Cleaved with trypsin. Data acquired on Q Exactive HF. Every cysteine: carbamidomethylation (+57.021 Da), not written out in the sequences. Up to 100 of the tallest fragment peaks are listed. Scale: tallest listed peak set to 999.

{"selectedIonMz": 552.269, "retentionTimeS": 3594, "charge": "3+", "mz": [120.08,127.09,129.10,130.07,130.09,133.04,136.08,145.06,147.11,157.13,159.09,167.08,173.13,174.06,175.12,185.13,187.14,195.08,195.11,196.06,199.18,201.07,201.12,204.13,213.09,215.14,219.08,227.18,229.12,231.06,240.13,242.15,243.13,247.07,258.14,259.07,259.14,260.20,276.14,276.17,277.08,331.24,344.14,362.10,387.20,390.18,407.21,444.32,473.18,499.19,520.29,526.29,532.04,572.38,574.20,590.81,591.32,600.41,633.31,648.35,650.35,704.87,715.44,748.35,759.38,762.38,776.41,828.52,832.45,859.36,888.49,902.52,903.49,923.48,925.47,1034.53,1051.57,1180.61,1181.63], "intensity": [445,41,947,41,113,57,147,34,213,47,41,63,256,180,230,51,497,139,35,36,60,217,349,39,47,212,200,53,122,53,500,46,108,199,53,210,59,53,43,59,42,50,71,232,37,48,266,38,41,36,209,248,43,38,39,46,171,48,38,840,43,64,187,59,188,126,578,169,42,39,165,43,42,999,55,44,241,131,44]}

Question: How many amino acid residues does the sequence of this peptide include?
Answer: Peptide length = 14 residues.

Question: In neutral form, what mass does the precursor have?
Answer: The m/z less the proton mass (1.00728), all multiplied by 3, is 1653.785 Da.

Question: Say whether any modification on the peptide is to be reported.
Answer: Nope.

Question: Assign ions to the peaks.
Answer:
* 175.12 = y1
* 276.17 = y2
* 407.21 = y3
* 520.29 = y4
* 591.32 = y5
* 648.35 = y6
* 776.41 = y7
* 923.48 = y8
* 1051.57 = y9
* 526.29 = y9++
* 1180.61 = y10
* 590.81 = y10++
* 704.87 = y12++
* 762.38 = y13++
* 247.07 = b2
* 362.10 = b3
* 259.14 = y2-NH3
* 390.18 = y3-NH3
* 759.38 = y7-NH3
* 219.08 = a2
* 157.13 = int(AI-CO)
* 185.13 = int(AI)
* 201.12 = int(DI-CO)
* 215.14 = int(IE-CO)
* 229.12 = int(DI)
* 231.06 = int(DD)
* 240.13 = int(EK-H2O)
* 242.15 = int(GAI)
* 243.13 = int(IE)
* 258.14 = int(EK)
* 276.14 = int(FQ)
* 344.14 = int(DDI)
* 120.08 = immonium F

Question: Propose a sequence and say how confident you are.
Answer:
1. MDDIEKFQGAIMTR: very high, 99%

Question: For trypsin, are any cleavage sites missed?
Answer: Missed after K6; count 1.

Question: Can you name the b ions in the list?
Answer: b2 and b3.